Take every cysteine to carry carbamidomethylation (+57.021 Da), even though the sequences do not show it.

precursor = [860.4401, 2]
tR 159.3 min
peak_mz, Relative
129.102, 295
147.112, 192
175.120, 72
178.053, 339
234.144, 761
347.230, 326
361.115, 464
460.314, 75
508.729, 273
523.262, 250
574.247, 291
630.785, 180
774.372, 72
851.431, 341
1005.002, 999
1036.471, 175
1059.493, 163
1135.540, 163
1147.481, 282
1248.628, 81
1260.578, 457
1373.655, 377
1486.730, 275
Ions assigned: 129.102 -> y1-H2O, 147.112 -> y1, 234.144 -> y2, 347.230 -> y3, 460.314 -> y4, 508.729 -> b8^2, 574.247 -> b9^2, 630.785 -> b10^2, 851.431 -> parent-H2O^2, 1147.481 -> b9, 1260.578 -> b10, 1373.655 -> b11, 1486.730 -> b12
Peptide candidates: {"EIRDDQQMMLLLSK": "90%"}
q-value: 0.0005 | Protein: DNA-binding transcriptional dual regulator (fnrA, Q88F34) | Residues: 145-158 | Protein's organism: Pseudomonas putida | Residues the ladder does not order: E1-M8
Another precursor seems to contribute: CAEILVDGDQAFEVR [z=2] - 175.120 -> y1, 361.115 -> b3, 1036.471 -> y9, 1135.540 -> y10, 1248.628 -> y11

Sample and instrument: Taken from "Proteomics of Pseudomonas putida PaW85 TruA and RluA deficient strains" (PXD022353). Sample source (organism): Pseudomonas putida KT2440. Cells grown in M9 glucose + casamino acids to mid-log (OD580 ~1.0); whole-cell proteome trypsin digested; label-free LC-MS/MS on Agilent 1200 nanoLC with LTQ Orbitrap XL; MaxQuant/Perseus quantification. Sample details: strain: PaW85 (KT2440 isogenic); material: whole cells; genotype: wild type; medium: M9 glucose + casamino acids; time: mid-log phase. Digestion: trypsin. Acquired on LTQ Orbitrap XL.